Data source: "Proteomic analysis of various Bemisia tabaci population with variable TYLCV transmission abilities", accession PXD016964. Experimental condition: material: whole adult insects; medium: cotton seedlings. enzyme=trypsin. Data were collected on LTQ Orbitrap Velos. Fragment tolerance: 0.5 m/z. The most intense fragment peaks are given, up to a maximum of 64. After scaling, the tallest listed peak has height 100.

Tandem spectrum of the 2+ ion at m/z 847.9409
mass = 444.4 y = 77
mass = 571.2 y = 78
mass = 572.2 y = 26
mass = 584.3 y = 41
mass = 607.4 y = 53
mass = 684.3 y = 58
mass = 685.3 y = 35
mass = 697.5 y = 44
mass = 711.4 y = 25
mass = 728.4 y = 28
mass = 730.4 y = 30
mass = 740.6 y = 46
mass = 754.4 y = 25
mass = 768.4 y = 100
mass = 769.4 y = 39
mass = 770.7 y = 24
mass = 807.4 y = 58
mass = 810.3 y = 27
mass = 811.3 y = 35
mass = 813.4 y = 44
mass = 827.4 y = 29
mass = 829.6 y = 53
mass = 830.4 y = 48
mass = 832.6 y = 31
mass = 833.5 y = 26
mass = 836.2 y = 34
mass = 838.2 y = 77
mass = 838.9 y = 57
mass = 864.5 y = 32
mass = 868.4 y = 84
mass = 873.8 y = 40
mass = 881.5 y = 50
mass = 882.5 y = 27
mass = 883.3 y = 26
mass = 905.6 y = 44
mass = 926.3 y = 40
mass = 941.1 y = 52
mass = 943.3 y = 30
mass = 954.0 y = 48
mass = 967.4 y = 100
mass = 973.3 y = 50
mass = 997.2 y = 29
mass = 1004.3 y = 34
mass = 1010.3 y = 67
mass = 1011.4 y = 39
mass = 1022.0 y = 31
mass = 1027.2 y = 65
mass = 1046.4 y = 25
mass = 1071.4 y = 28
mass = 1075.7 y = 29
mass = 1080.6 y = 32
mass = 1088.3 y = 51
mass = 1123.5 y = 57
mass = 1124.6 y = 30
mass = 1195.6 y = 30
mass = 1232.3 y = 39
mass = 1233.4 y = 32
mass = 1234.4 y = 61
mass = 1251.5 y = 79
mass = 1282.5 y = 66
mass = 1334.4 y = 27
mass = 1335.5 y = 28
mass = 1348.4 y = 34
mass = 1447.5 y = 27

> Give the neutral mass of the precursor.
By the relation M = (m/z − 1.00728) × 2, M is 1693.867 Da.

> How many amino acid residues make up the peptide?
Residue count: 15.

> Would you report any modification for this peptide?
No, there is none to report.

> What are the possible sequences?
NANLSDIVNFYPSIK
Certainty: 0.99
Could also be: none in contention

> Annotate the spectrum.
967.4  y8
868.4  y7
1251.5  b11
444.4  y4
1282.5  y11
838.9  precursor-18^2
607.4  y5
1088.3  b10
1348.4  b12
1080.6  y9
1195.6  y10
827.4  b8
1071.4  b10-17
728.4  b7
810.3  b8-17
754.4  y6
711.4  b7-17

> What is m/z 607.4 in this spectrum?
That peak, m/z 607.4, is y5: the last 5 residues (YPSIK), charge 1+.

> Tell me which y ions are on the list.
y4, y5, y6, y7, y8, y9, y10 and y11.